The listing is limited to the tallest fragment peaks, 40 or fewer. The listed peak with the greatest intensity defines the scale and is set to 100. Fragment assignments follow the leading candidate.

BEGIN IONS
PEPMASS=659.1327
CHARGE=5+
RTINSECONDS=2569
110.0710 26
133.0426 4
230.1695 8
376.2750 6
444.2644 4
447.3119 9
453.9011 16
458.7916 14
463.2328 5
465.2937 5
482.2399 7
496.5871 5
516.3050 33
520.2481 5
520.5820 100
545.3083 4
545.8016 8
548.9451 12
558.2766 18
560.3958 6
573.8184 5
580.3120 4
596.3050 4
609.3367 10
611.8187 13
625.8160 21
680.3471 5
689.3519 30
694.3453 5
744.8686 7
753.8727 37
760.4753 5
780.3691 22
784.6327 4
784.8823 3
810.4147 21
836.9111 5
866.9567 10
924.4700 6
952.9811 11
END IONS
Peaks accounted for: 110.0710: immonium H, 133.0426: immonium C(cam), 230.1695: cleaved tag, 376.2750: y1, 444.2644: b2, 447.3119: y2, 458.7916: y6 2+, 463.2328: b7 3+, 482.2399: b8 3+, 516.3050: y7 2+, 520.5820: b9 3+, 545.8016: b5 2+, 558.2766: b10 3+, 560.3958: y3, 573.8184: y8 2+, 609.3367: y9 2+, 625.8160: b6 2+, 680.3471: y10-H2O 2+, 689.3519: y10 2+, 694.3453: b7 2+, 744.8686: y11-H2O 2+, 753.8727: y11 2+, 760.4753: y5, 780.3691: b9 2+, 810.4147: y12 2+, 836.9111: b10 2+, 866.9567: y13 2+, 924.4700: y14 2+, 952.9811: y15 2+
Call: (tmt)-VN(deam)K(tmt)EC(cam)C(cam)HGDLLEC(cam)ADDRAELAK(tmt)
Estimated confidence: confident, 98%
Could also be: none found
Modified residues: a TMT 6/10/11-plex tag on the N-terminus, deamidation on N2, a TMT 6/10/11-plex tag on K3, carbamidomethylation on C5, carbamidomethylation on C6, carbamidomethylation on C13 and a TMT 6/10/11-plex tag on K22; Molecular formula: C128[13C]12H230N35[15N]3O46S3; Precursor error: -0.9 ppm; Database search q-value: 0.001; Protein: Albumin (Alb, P07724); Location: 265-286; Observed mass: 3290.627 Da

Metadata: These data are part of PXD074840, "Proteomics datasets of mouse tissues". The sample derives from Mus musculus. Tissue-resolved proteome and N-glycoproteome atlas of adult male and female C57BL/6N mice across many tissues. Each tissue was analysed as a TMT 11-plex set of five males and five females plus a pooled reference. Sample details: strain: C57BL/6N; sex: male and female mixed in TMT set. Protease used: trypsin. Peptides were fragmented with HCD and the spectra were recorded on Orbitrap Exploris 240.